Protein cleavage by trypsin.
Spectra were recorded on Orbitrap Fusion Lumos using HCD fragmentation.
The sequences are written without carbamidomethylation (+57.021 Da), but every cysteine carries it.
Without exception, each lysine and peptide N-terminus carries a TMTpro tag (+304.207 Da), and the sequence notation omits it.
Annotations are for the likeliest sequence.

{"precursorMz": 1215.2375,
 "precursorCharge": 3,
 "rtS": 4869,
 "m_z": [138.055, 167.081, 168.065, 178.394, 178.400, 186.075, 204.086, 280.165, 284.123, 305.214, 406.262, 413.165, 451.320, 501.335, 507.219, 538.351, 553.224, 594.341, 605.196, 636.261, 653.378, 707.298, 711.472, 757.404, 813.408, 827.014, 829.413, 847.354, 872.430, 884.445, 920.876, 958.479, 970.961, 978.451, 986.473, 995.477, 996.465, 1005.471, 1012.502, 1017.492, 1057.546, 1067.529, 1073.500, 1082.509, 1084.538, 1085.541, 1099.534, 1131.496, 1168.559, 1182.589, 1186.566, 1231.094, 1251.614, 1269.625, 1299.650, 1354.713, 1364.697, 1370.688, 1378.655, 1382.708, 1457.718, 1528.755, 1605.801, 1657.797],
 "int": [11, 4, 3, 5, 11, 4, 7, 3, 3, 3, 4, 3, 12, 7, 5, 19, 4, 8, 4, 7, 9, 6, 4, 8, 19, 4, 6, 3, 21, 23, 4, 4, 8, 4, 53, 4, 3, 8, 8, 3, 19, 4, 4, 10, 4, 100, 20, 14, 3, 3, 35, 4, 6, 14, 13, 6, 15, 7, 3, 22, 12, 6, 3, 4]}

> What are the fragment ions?
1085.541 -> b7 | 986.473 -> b6 | 1186.566 -> y8 | 884.445 -> y5 | 1382.708 -> b10 | 872.430 -> b5 | 1099.534 -> y7 | 813.408 -> y4 | 538.351 -> y2 | 1057.546 -> a7 | 1364.697 -> b10-18 | 1131.496 -> y19^2+ | 1269.625 -> b9 | 1299.650 -> y9 | 451.320 -> y1 | 1457.718 -> y11 | 1082.509 -> y7-17 | 653.378 -> y3 | 1012.502 -> y6 | 594.341 -> b3 | 970.961 -> y16^2+ | 757.404 -> b4 | 1005.471 -> y17-98^2+ | 1370.688 -> y10 | 1528.755 -> y12 | 1354.713 -> a10 | 1251.614 -> b9-18 | 995.477 -> y6-17 | 406.262 -> b1 | 1657.797 -> y13 | 605.196 -> internal-PGS[+79.9663]PGE | 958.479 -> a6 | 1067.529 -> b7-18 | 1231.094 -> y22-98^2+ | 1605.801 -> b13-98 | 1182.589 -> b8 | 413.165 -> internal-PGEE | 1168.559 -> y8-18 | 284.123 -> internal-PGE | 305.214 -> whole tag

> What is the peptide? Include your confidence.
TSTYDNVPSLPGS[+79.9663]PGEEASALSSQACDSK
Reliability: very strong, 99%
Also possible: none in contention

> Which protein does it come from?
Rho GTPase-activating protein 25 (ARHGAP25, P42331), residues 499 to 527.